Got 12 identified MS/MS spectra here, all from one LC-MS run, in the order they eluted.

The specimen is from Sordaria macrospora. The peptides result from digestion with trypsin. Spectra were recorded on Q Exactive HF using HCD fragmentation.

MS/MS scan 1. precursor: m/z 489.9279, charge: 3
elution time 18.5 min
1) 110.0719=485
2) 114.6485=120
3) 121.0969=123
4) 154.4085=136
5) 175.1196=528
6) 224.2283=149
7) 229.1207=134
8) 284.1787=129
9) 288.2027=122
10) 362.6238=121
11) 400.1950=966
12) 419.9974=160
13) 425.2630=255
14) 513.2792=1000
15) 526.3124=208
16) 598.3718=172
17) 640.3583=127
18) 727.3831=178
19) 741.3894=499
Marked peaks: 110.0719 is Imm-H | 175.1196 is y1+ | 229.1207 is internal-LD | 288.2027 is y2+ | 400.1950 is b3+ | 425.2630 is y3+ | 513.2792 is b4+ | 526.3124 is y4+ | 640.3583 is y5+ | 727.3831 is y6+ | 741.3894 is b6+
Ranking:
#1 RNELLDSNTHLR | almost certain

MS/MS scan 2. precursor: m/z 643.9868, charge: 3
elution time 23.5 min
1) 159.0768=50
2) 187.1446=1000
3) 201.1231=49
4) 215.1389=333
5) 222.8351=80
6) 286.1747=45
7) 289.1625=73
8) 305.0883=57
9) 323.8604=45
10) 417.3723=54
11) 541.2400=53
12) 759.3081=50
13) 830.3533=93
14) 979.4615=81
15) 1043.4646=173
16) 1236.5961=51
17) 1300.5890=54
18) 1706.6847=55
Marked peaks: 159.0768 is internal-AS | 187.1446 is a2+ | 201.1231 is internal-TV | 215.1389 is b2+ | 286.1747 is b3+ | 289.1625 is y2+ | 541.2400 is y4+ | 759.3081 is y6+ | 830.3533 is y7+ | 979.4615 is y9-CH4SO+ | 1043.4646 is y9+ | 1236.5961 is y12-CH4SO+ | 1300.5890 is y12+
Ranking:
#1 TLASGTVTGVNVAAM[+15.9949]HDNR | highly likely

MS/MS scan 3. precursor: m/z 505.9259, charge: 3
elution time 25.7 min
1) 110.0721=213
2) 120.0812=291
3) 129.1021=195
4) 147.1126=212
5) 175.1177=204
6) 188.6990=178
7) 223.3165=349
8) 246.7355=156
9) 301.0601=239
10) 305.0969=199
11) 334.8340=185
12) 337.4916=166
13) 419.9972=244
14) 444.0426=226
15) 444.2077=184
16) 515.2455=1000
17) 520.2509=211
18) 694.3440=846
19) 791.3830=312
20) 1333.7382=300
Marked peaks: 120.0812 is Imm-F | 129.1021 is y1-H2O+ | 147.1126 is y1+ | 444.2077 is b4+ | 515.2455 is b5+ | 694.3440 is y6+
Ranking:
#1 KAEDAPLPPDFTSK | highly likely

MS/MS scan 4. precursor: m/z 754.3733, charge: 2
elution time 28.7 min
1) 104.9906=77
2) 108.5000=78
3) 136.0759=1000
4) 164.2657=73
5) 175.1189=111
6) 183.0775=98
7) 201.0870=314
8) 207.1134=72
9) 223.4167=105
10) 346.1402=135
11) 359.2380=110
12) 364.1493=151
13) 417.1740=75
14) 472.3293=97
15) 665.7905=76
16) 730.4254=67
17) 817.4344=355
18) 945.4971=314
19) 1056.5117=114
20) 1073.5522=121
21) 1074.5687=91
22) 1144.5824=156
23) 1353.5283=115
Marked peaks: 136.0759 is Imm-Y | 175.1189 is y1+ | 183.0775 is b2-H2O+ | 201.0870 is b2+ | 346.1402 is b3-H2O+ | 359.2380 is y3+ | 364.1493 is b3+ | 417.1740 is b4-H2O+ | 472.3293 is y4+ | 817.4344 is y7+ | 945.4971 is y8+ | 1056.5117 is y9-NH3+ | 1073.5522 is y9+ | 1144.5824 is y10+
Ranking:
#1 EAYAQQSEEIALR | almost certain

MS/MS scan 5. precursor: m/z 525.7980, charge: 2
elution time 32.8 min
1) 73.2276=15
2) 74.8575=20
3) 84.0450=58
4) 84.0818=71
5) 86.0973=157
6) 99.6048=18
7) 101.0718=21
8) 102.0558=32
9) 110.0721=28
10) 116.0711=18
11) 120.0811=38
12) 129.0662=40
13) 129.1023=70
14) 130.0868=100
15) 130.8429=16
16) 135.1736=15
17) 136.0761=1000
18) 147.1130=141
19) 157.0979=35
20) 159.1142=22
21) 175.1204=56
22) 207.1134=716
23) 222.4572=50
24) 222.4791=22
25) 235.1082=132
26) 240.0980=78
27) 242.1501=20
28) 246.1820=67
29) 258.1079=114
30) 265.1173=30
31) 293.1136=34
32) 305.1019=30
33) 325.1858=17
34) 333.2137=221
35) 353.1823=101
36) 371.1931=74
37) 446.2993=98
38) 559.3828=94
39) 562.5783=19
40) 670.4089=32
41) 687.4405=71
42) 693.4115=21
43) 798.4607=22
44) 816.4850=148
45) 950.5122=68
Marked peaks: 84.0450 is Imm-E-H2O | 84.0818 is Imm-K-NH3 | 86.0973 is Imm-L/I | 101.0718 is Imm-Q | 102.0558 is Imm-E | 129.1023 is y1-H2O+ | 130.0868 is y1-NH3+ | 136.0761 is Imm-Y | 147.1130 is y1+ | 207.1134 is a2+ | 235.1082 is b2+ | 240.0980 is internal-EQ-H2O | 242.1501 is internal-QL | 246.1820 is y2+ | 258.1079 is internal-EQ | 265.1173 is internal-YE-CO | 293.1136 is internal-YE | 333.2137 is y3+ | 353.1823 is internal-EQL-H2O | 371.1931 is internal-EQL | 446.2993 is y4+ | 559.3828 is y5+ | 670.4089 is y6-NH3+ | 687.4405 is y6+ | 816.4850 is y7+
Ranking:
#1 AYEQLLSVK | almost certain

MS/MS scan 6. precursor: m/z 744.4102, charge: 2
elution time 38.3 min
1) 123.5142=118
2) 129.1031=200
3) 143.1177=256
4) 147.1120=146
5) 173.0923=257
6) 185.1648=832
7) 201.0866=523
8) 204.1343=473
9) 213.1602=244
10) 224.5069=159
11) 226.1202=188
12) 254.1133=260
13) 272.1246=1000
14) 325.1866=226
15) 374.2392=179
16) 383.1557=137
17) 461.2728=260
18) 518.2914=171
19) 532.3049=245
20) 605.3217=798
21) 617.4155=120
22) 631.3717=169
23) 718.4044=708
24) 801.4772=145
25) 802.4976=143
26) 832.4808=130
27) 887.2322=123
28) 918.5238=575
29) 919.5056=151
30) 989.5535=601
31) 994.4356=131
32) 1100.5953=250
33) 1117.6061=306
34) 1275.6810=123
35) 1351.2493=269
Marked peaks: 129.1031 is y1-H2O+ | 147.1120 is y1+ | 173.0923 is a2+ | 201.0866 is b2+ | 204.1343 is y2+ | 254.1133 is b3-H2O+ | 272.1246 is b3+ | 374.2392 is y4+ | 461.2728 is y5+ | 518.2914 is y6+ | 605.3217 is y7+ | 718.4044 is y8+ | 918.5238 is y10+ | 989.5535 is y11+ | 1100.5953 is y12-NH3+ | 1117.6061 is y12+
Ranking:
#1 EAAVQASIISGSGLGK | almost certain

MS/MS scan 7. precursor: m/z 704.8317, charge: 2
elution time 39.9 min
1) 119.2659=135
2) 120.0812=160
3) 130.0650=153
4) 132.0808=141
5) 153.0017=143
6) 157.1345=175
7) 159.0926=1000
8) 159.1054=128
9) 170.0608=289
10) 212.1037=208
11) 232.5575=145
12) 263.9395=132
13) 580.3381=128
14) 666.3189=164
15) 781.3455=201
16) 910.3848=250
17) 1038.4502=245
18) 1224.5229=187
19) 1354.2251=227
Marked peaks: 120.0812 is Imm-F | 157.1345 is a2+ | 159.0926 is Imm-W | 666.3189 is y6+ | 781.3455 is y7+ | 910.3848 is y8+ | 1038.4502 is y9+ | 1224.5229 is y10+
Ranking:
#1 AIWQEDASFGER | highly likely

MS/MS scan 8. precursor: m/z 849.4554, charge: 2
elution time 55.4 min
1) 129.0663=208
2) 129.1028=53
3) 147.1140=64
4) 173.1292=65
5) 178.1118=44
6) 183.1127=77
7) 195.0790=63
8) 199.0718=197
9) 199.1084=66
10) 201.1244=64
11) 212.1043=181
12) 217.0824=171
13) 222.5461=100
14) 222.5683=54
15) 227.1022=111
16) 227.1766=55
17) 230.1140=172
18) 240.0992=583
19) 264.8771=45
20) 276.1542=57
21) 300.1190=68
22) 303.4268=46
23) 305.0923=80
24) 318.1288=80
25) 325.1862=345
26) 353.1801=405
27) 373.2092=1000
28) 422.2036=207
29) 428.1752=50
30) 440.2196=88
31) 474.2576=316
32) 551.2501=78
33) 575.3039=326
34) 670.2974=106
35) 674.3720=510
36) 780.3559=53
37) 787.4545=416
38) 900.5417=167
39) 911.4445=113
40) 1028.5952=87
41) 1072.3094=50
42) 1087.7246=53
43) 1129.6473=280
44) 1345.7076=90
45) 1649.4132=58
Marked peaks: 129.1028 is y1-H2O+ | 147.1140 is y1+ | 173.1292 is internal-IS-CO | 183.1127 is internal-IS-H2O | 199.0718 is internal-SE-H2O | 199.1084 is internal-TP | 201.1244 is internal-IS | 212.1043 is a2+ | 217.0824 is internal-SE | 227.1022 is internal-PE | 227.1766 is internal-II | 230.1140 is internal-TQ | 240.0992 is b2+ | 276.1542 is y2+ | 300.1190 is internal-SET-H2O | 318.1288 is internal-SET | 325.1862 is a3+ | 353.1801 is b3+ | 373.2092 is y3+ | 422.2036 is b4-H2O+ | 440.2196 is b4+ | 474.2576 is y4+ | 551.2501 is b5-H2O+ | 575.3039 is y5+ | 670.2974 is b6+ | 674.3720 is y6+ | 780.3559 is b7-H2O+ | 787.4545 is y7+ | 900.5417 is y8+ | 911.4445 is b8+ | 1028.5952 is y9+ | 1129.6473 is y10+ | 1345.7076 is y12+
Ranking:
#1 [-17.0265]-QQISETQIIVTTPEK | almost certain

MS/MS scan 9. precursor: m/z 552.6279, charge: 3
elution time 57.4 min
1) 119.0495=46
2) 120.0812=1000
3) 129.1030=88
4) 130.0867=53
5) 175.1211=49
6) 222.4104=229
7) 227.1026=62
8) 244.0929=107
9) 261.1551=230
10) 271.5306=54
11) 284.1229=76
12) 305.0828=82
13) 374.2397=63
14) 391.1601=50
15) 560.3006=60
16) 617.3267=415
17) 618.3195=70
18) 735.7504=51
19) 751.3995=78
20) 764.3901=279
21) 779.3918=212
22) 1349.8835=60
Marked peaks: 120.0812 is Imm-F | 129.1030 is y1-H2O+ | 130.0867 is y1-NH3+ | 227.1026 is internal-PE | 244.0929 is internal-GEG | 261.1551 is y2+ | 284.1229 is internal-EPG | 374.2397 is y3+ | 391.1601 is internal-FGGE | 560.3006 is y5+ | 617.3267 is y6+ | 751.3995 is a8+ | 764.3901 is y7+ | 779.3918 is b8+
Ranking:
#1 VPEPGEGLLFGGELNK | highly likely

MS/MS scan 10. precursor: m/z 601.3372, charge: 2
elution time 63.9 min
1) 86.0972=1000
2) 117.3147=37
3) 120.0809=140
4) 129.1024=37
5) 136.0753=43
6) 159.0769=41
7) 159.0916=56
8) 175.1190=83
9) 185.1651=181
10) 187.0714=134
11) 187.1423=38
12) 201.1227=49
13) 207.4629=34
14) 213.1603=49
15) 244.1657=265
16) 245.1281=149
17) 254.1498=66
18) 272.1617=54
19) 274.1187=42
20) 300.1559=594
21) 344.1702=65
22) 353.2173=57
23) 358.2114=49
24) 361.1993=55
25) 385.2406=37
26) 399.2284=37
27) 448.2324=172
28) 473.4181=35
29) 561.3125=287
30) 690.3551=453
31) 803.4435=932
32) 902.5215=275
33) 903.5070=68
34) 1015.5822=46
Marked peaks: 86.0972 is Imm-L/I | 159.0769 is a2+ | 159.0916 is Imm-W | 175.1190 is y1+ | 185.1651 is internal-LV-CO | 187.0714 is b2+ | 201.1227 is internal-LS | 213.1603 is internal-LV | 272.1617 is a3+ | 274.1187 is internal-SW | 300.1559 is b3+ | 344.1702 is y2-NH3+ | 361.1993 is y2+ | 399.2284 is b4+ | 448.2324 is y3+ | 561.3125 is y4+ | 690.3551 is y5+ | 803.4435 is y6+ | 902.5215 is y7+ | 1015.5822 is y8+
Ranking:
#1 ADLVLELSWR | almost certain

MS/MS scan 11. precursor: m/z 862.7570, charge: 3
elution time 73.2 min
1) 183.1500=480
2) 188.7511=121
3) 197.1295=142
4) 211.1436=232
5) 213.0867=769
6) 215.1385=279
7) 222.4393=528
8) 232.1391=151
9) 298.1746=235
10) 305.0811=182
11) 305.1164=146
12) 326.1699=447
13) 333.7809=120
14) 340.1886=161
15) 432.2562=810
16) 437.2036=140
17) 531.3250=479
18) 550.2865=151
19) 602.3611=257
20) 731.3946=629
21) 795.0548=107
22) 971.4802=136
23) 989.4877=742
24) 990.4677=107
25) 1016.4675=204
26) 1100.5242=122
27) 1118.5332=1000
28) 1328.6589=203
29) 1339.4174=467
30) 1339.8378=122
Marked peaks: 183.1500 is internal-LP-CO | 211.1436 is internal-LP | 213.0867 is internal-PD | 215.1385 is a2+ | 232.1391 is y2+ | 326.1699 is internal-LPD | 340.1886 is b3+ | 432.2562 is y4+ | 437.2036 is b4-H2O+ | 531.3250 is y5+ | 550.2865 is b5-H2O+ | 602.3611 is y6+ | 731.3946 is y7+ | 971.4802 is y9-H2O+ | 989.4877 is y9+ | 1100.5242 is y10-H2O+ | 1118.5332 is y10+ | 1328.6589 is y12+
Ranking:
#1 ELPDIYLQDGNPIEEEEAVSLGR | highly likely

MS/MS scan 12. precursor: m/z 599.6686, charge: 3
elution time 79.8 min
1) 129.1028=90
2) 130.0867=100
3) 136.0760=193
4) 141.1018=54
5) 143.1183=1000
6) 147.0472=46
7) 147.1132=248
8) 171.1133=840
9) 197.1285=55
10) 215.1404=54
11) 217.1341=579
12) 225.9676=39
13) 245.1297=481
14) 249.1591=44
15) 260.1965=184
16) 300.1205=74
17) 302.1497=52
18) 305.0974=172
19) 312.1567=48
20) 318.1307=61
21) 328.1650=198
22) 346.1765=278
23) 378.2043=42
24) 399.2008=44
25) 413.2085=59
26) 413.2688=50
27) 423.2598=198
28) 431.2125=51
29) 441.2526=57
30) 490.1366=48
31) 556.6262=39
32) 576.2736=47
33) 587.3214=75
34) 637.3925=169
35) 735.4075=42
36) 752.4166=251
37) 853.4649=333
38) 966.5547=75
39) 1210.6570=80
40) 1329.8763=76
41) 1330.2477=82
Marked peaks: 129.1028 is y1-H2O+ | 130.0867 is y1-NH3+ | 136.0760 is Imm-Y | 143.1183 is a2+ | 147.1132 is y1+ | 171.1133 is b2+ | 197.1285 is internal-LT-H2O | 215.1404 is internal-LT | 217.1341 is internal-PF-CO | 245.1297 is internal-PF | 260.1965 is y2+ | 300.1205 is internal-TDT-H2O | 318.1307 is internal-TDT | 328.1650 is internal-PFT-H2O | 346.1765 is internal-PFT | 378.2043 is internal-TIY | 423.2598 is y3+ | 431.2125 is internal-LTDT | 587.3214 is b6+ | 637.3925 is y5+ | 752.4166 is y6+ | 853.4649 is y7+ | 966.5547 is y8+ | 1210.6570 is y10+
Ranking:
#1 GLAPFTPFLTDTIYLK | almost certain